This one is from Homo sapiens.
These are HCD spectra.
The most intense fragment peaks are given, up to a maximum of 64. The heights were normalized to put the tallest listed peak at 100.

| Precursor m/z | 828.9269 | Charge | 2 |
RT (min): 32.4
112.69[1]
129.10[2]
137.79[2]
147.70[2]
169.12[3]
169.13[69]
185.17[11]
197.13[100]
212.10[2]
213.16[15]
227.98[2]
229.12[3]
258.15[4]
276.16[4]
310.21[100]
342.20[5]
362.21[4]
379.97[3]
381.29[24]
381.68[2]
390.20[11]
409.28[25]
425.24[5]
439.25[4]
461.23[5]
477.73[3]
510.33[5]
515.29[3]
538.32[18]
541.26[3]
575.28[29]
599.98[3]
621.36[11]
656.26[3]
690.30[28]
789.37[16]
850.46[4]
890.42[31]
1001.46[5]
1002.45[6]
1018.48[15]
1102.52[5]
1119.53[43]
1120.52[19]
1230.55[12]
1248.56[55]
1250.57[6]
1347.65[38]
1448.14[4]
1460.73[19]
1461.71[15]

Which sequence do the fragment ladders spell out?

The uncharged mass of the precursor at m/z 828.9269 (2+) is 1655.839 Da.

We read the y series from the C-terminus, starting from water plus a proton (19.018):
y2 276.16: +257.14 = a gap consistent with E + K, or R + T
y3 390.20: +114.04 = N
y4 461.23: +71.03 = A
y5 575.28: +114.05 = N
y6 690.30: +115.02 = D
y7 789.37: +99.07 = V
y8 890.42: +101.05 = T
y9 1018.48: +128.06 = Q
y10 1119.53: +101.05 = T
y11 1248.56: +129.03 = E
y12 1347.65: +99.09 = V
y13 1460.73: +113.08 = L/I
Spacing between the final y ion and MH+: 196.12 = a gap consistent with P + V

The b ladder begins at 1.007 (a proton) and is read from the N-terminus:
b2 197.13: +196.12 = a gap consistent with P + V
b3 310.21: +113.08 = L/I
b4 409.28: +99.07 = V
b5 538.32: +129.04 = E

Combined: <gap 196.12>LVETQTVDNAN<gap 257.14>. These steps give only the mass of each gap. L stands for leucine or isoleucine, which have the same mass.

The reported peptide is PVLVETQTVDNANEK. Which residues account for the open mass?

- PV: calculated 196.121, observed 196.12
- EK: calculated 257.138, observed 257.14
Peptide mass: 1655.837 Da (calculated).

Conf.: very strong, 99%
Fragment ions: 129.10 [y1-H2O], 169.13 [a2], 185.17 [VL-CO internal], 197.13 [b2], 213.16 [VL internal], 229.12 [VE internal], 258.15 [y2-H2O], 276.16 [y2], 310.21 [b3], 342.20 [LVE internal], 381.29 [a4], 390.20 [y3], 409.28 [b4], 461.23 [y4], 510.33 [a5], 538.32 [b5], 575.28 [y5], 621.36 [b6-H2O], 690.30 [y6], 789.37 [y7], 850.46 [b8-H2O], 890.42 [y8], 1001.46 [y9-NH3], 1018.48 [y9], 1102.52 [y10-NH3], 1119.53 [y10], 1230.55 [y11-H2O], 1248.56 [y11], 1347.65 [y12], 1460.73 [y13]